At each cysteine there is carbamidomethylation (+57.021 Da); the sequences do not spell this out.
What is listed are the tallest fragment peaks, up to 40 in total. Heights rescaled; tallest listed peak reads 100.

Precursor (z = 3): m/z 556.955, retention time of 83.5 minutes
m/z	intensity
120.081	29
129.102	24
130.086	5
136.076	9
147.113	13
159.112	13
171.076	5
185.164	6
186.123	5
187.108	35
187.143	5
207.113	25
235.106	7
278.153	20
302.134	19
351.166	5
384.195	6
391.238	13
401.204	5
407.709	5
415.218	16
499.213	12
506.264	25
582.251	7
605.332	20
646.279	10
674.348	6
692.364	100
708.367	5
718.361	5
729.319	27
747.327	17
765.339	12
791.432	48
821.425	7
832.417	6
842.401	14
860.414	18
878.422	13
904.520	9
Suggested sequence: ESGKDFTLVSVDLMK [firm, 99%]
Formula: C73H121N17O25S
Theoretical neutral mass: 1667.8440 Da
Explained intensity: 77%
Bonds covered: 8 of 14
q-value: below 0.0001
Source protein: Glutathione S-transferase GstA (gstA, P0A9D3)
Residues: 20-34
Taxon: Escherichia coli
Peak identities: 692.364: y6 | 791.432: y7 | 187.108: internal VS | 120.081: imm F | 506.264: y4 | 129.102: y1-H2O | 605.332: y5 | 278.153: y2 | 302.134: internal SVD | 860.414: b8-H2O | 747.327: b7-H2O | 415.218: internal SVDL | 147.113: y1 | 878.422: b8 | 391.238: y3 | 159.112: internal VS-CO | 499.213: b5-H2O | 765.339: b7 | 646.279: b6-H2O | 904.520: y8 | 674.348: y6-H2O | 130.086: y1-NH3 | 186.123: internal GK | 401.204: internal VSVD

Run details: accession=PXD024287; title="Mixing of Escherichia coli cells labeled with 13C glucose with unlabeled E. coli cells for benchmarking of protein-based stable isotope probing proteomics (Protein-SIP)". The sample originates from Escherichia coli. Sample details: strain: K-12; material: cell pellet; medium: M9 minimal medium with glucose. Protease used: trypsin. Data were collected with HCD fragmentation on Q Exactive Plus.